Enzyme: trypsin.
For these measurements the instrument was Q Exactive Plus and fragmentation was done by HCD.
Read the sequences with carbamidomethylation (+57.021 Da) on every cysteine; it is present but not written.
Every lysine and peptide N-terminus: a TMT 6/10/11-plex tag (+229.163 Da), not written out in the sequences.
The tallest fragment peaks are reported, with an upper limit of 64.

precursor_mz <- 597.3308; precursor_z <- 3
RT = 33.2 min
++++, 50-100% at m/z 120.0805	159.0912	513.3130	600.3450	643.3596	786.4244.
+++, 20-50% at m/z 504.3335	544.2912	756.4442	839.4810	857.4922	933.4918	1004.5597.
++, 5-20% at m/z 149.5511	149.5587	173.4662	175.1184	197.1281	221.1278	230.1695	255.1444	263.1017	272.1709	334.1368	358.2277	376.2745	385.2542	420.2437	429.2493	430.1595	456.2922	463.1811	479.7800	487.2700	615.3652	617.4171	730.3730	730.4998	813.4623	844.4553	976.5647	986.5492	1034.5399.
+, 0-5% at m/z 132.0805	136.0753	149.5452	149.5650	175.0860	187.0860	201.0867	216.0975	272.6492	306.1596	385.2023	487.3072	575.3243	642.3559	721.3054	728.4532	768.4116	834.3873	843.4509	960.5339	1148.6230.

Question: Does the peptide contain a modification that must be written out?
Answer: None.

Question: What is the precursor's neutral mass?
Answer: In daltons, 1788.971, from (m/z − 1.00728) × 3.

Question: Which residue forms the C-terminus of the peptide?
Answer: R = arginine.

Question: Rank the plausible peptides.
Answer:
1) QEGVLTFWSGALPR - high

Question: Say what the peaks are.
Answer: y6 (600.35), b4 (643.36), y7 (786.42), imm(F) (120.08), imm(W) (159.09), y5 (513.31), b6-H2O (839.48), b5 (756.44), b6 (857.49), b3 (544.29), y8 (933.49), b7 (1004.56), y2-NH3 (255.14), a4 (615.37), y2 (272.17), y9 (1034.54), b7-H2O (986.55), b2 (487.27), tag ion (230.17), y1 (175.12), b1 (358.23), y4 (456.29), y3 (385.25), a7 (976.56), y7-NH3++ (385.20), int SGA (216.10), y7-H2O (768.41), a5 (728.45)

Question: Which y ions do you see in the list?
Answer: y1, y2, y3, y4, y5, y6, y7, y8 and y9.

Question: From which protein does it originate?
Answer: Putative transport protein (CTHT_0049650, G0SBB7, Chaetomium thermophilum), residues 253 to 266.

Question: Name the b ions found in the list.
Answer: b1, b2, b3, b4, b5, b6 and b7.

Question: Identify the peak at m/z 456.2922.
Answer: The annotation at m/z 456.2922 is y4, which stands for the last 4 residues (ALPR), charge 1+.